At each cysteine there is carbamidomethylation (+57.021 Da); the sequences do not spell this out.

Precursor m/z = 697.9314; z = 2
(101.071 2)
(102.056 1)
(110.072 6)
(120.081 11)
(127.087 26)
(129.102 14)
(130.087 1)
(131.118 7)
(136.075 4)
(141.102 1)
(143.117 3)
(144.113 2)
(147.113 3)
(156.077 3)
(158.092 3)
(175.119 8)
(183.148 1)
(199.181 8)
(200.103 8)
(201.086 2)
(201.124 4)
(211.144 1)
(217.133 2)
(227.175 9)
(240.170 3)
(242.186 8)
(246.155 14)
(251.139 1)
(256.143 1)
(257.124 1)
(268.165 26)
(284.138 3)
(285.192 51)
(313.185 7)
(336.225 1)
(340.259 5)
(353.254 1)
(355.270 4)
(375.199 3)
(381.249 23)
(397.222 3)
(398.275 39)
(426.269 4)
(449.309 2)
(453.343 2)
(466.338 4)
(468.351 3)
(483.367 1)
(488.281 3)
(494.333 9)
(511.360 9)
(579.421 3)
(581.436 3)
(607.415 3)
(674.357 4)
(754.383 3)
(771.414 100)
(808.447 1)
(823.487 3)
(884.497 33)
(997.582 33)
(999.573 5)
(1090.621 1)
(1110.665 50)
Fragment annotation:
Imm-E 102.056
a1 129.102
y1-NH3 158.092
y1 175.119
LP-CO internal 183.148
LL-CO internal 199.181
EA internal 201.086
LP internal 211.144
LL internal 227.175
KL internal 242.186
y2 246.155
PW-CO internal 256.143
b2-NH3 268.165
PW internal 284.138
b2 285.192
LLL internal 340.259
KLL internal 355.270
y3 375.199
b3-NH3 381.249
LPW internal 397.222
b3 398.275
KLLL internal 468.351
a4 483.367
y4 488.281
b4-NH3 494.333
b4 511.360
b5-NH3 607.415
y5 674.357
y6-NH3 754.383
y6 771.414
y7 884.497
y8 997.582
y9 1110.665
Rank 1: (carb)-LKLLLPWLEAR (0.99)
PTMs: carbamylation on the N-terminus
Calculated monoisotopic mass: 1393.8446 Da
Explained intensity: 79%
From protein: Clathrin heavy chain 1 (CLTC, Q00610)
Residues: 855-865
Neutral mass: 1393.848 Da
Residues the ladder does not order: L1-K2

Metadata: Organism(s): Homo sapiens. Sample conditions: strain: LoVo. Digestion was done with trypsin. The fragmentation method was HCD.